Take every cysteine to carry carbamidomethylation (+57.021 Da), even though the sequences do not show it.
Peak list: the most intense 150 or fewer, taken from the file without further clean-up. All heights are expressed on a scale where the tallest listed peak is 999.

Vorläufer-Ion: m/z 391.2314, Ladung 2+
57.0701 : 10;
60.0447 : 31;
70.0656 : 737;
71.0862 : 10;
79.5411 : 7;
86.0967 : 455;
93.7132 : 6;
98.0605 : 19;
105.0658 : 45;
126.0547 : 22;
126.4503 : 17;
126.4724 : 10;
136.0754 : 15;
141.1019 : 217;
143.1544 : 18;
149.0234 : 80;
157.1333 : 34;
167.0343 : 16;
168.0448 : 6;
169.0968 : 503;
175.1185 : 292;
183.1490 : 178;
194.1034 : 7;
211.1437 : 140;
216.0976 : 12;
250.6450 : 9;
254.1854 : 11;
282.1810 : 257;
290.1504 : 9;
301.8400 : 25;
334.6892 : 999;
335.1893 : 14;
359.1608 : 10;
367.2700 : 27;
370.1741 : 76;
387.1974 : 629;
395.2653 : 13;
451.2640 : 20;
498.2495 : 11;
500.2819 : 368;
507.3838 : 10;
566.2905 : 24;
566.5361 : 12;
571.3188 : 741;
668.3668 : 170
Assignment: LPALPDR
Estimated confidence: 99%
Other candidates: nothing close
Modified residues: none
Elemental formula: C35H60N10O10
Intensity explained: 92%
Bond coverage: 5 of 6
From protein: NUP133 protein (SMACR_06181, A0A8S8ZYP3)
Residues: 122-128
Species: Sordaria macrospora
Precursor neutral mass: 780.448 Da
Order not fixed by the main ion series: P5-D6
Fragment ions: y1 175.12, y3 387.20, y4 500.28, y4^2 250.65, y5 571.32, y6 668.37, y6^2 334.69, b2 211.14, b3 282.18, b4 395.27, y3-NH3 370.17, a2 183.15, a3 254.19, a4 367.27, int. PA-CO 141.10, int. PA 169.10, imm. P 70.07, imm. L/I 86.10, y6^2 M+1 335.19

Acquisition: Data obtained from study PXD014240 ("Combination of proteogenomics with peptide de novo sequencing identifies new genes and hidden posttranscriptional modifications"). The analysed material came from Sordaria macrospora. Recorded for this sample: strain: R19027 (wild type); genotype: wild type; genome: PRJNA391581; material: mycelium; time: 7 days; medium: BMM liquid medium; method: trypsin digestion, pH 8. For digestion, trypsin was used.